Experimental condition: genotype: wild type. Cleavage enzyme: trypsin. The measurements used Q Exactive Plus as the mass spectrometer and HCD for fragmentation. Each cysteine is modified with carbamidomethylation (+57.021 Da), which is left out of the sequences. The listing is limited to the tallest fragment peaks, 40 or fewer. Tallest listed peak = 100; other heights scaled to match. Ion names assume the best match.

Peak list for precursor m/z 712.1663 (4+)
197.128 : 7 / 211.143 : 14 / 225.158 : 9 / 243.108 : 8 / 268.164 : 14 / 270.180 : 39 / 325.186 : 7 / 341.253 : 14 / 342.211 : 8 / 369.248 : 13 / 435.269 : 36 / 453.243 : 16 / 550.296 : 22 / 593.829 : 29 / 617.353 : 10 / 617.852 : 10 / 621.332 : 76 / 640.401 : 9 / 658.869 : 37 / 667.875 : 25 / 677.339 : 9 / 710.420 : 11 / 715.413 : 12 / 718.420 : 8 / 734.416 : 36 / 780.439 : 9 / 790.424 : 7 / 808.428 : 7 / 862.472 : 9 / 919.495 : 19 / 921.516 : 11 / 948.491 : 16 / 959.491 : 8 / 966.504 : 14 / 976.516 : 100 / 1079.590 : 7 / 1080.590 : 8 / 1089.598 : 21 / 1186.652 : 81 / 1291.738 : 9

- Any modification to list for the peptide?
  Yes, it carries oxidation on M12.

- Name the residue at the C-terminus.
  Arginine, symbol R.

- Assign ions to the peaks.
  y3 +FLR 435.269, y4 +D 550.296, y5 +A 621.332, y6 +I 734.416, y7 +Q 862.472, y8 +G 919.495, y9 +G 976.516, y10 +I 1089.598, y11 +P 1186.652, y11^2+ 593.829, b3 +VGL 270.180, b4 +V 369.248, b7 +SAL 640.401, b12^2+ 617.353, b13^2+ +T 667.875, y9-NH3 959.491, y17-NH3^2+ 921.516, b13-H2O^2+ 658.869, b14-H2O^2+ 715.413, a4 341.253, int(VP) 197.128, int(LP) 211.143, int(GGQ) 243.108, int(PIG) 268.164, int(PIGG) 325.186, int(PIGGQ) 453.243, b12^2+ isotope 617.852

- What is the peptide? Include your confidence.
    VGLVSALPHLVM[Oxidation]TIIVPIGGQIADFLR (almost certain, 98%)

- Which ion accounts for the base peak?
  For m/z 976.516, the assignment is y9: the last 9 residues (GGQIADFLR), charge 1+.

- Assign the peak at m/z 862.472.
  m/z 862.472 is identified as y7, representing the last 7 residues (QIADFLR), charge 1+.

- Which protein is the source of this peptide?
  Vesicular glutamate transporter 1 (Slc17a7, Q3TXX4), residues 340 to 366.

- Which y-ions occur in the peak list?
  y3, y4, y5, y6, y7, y8, y9, y10 and y11.